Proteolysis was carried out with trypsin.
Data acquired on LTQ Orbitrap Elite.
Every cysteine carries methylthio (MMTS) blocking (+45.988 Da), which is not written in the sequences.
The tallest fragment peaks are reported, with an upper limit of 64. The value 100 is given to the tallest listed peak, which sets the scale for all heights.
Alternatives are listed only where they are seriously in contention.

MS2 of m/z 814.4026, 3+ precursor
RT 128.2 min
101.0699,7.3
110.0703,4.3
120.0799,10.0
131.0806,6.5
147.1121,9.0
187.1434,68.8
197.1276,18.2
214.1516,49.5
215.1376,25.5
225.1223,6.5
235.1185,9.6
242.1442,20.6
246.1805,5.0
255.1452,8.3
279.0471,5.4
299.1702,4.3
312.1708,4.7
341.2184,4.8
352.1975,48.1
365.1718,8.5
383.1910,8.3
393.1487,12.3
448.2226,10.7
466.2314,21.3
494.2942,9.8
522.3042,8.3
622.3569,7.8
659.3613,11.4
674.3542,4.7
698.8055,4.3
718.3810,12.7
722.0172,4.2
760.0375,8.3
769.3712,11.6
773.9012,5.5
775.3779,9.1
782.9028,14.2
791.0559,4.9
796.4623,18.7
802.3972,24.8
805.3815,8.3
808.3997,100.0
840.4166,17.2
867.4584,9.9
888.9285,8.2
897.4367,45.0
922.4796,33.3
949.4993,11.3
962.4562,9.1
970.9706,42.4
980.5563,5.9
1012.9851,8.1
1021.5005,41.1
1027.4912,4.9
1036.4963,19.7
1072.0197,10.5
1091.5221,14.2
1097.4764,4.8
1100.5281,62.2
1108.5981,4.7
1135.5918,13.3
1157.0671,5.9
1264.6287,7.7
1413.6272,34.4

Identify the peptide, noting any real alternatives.
QLGTTFNDEAQQQLAHHGLPHV
Est. probability: 99%

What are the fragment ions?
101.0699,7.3 a1
110.0703,4.3 imm. H
120.0799,10.0 imm. F
131.0806,6.5 n/a
147.1121,9.0 n/a
187.1434,68.8 n/a
197.1276,18.2 n/a
214.1516,49.5 n/a
215.1376,25.5 n/a
225.1223,6.5 b2-17
235.1185,9.6 PH internal
242.1442,20.6 n/a
246.1805,5.0 n/a
255.1452,8.3 y2
279.0471,5.4 n/a
299.1702,4.3 b3
312.1708,4.7 n/a
341.2184,4.8 n/a
352.1975,48.1 y3
365.1718,8.5 n/a
383.1910,8.3 b4-17
393.1487,12.3 n/a
448.2226,10.7 n/a
466.2314,21.3 n/a
494.2942,9.8 n/a
522.3042,8.3 y5
622.3569,7.8 n/a
659.3613,11.4 y6
674.3542,4.7 y12-17^2+
698.8055,4.3 n/a
718.3810,12.7 y13^2+
722.0172,4.2 n/a
760.0375,8.3 n/a
769.3712,11.6 n/a
773.9012,5.5 y14-18^2+
775.3779,9.1 n/a
782.9028,14.2 y14^2+
791.0559,4.9 n/a
796.4623,18.7 n/a
802.3972,24.8 n/a
805.3815,8.3 n/a
808.3997,100.0 parent-18^3+
840.4166,17.2 y15^2+
867.4584,9.9 y8
888.9285,8.2 y16-17^2+
897.4367,45.0 y16^2+
922.4796,33.3 n/a
949.4993,11.3 n/a
962.4562,9.1 y17-17^2+
970.9706,42.4 y17^2+
980.5563,5.9 n/a
1012.9851,8.1 y18-17^2+
1021.5005,41.1 y18^2+
1027.4912,4.9 n/a
1036.4963,19.7 b19-18^2+
1072.0197,10.5 y19^2+
1091.5221,14.2 y20-18^2+
1097.4764,4.8 n/a
1100.5281,62.2 y20^2+
1108.5981,4.7 y10
1135.5918,13.3 n/a
1157.0671,5.9 y21^2+
1264.6287,7.7 n/a
1413.6272,34.4 n/a

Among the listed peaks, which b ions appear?
b3.

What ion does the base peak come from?
The annotation at m/z 808.3997 is parent-18^3+, which stands for the whole peptide after loss of water.

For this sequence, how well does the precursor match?
The m/z should be 814.4034 in theory, so the error is -1.0 ppm.

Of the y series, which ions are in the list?
y2, y3, y5, y6, y8, y10, y13, y14, y15, y16, y17, y18, y19, y20 and y21.